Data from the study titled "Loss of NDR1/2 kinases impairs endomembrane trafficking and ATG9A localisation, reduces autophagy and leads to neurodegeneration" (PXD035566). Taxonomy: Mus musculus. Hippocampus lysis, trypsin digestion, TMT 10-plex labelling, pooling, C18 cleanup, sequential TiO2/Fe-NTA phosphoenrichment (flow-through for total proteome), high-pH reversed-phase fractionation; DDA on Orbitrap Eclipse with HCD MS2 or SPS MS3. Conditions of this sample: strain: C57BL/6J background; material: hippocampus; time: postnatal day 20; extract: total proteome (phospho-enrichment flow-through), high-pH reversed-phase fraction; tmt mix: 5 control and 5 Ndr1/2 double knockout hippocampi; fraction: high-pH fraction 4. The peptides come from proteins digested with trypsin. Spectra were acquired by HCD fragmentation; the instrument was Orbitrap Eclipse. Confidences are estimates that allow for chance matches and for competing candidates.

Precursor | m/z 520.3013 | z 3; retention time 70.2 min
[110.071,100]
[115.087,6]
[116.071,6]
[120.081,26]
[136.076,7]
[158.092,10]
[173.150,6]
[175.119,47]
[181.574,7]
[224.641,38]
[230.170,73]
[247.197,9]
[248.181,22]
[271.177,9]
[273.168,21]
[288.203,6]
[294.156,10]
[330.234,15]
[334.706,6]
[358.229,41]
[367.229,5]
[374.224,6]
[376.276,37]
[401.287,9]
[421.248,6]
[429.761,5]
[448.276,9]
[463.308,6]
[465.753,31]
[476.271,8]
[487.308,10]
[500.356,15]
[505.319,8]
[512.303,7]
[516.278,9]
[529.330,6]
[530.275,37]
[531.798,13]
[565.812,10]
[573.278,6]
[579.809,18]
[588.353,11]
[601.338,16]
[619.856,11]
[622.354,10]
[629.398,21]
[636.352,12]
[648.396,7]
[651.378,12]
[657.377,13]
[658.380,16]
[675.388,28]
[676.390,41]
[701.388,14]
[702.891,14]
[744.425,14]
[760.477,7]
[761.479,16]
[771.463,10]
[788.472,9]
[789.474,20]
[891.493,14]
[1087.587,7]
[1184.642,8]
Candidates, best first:
- [TMT6plex]-QPGRFDEVLIR - 99%
PTMs: a TMT 6/10/11-plex tag on the N-terminus
Molecular formula: C67[13C]4H116N19[15N]O19
Calculated mass: 1557.8830 Da
Precursor mass error: -0.6 ppm
Share of listed intensity explained: 44%
Bond coverage: 9 of 10
Neutral mass: 1557.882 Da
Assignments:
y_1 175.12
y_2 288.20
y_3 401.29
y_4 500.36
y_5 629.40
y_6 744.43
y_7 891.49
y_10^2 601.34
b_1 358.23
b_3 512.30
b_4^2 334.71
b_6^2 465.75
b_7^2 530.28
b_8^2 579.81
b_9^2 636.35
y_1-NH3 158.09
y_2-NH3 271.18
y_9-NH3 1087.59
y_10-NH3 1184.64
b_4-NH3 651.38
a_1 330.23
int. PGRFD 573.28
imm(F) 120.08
intact tag 230.17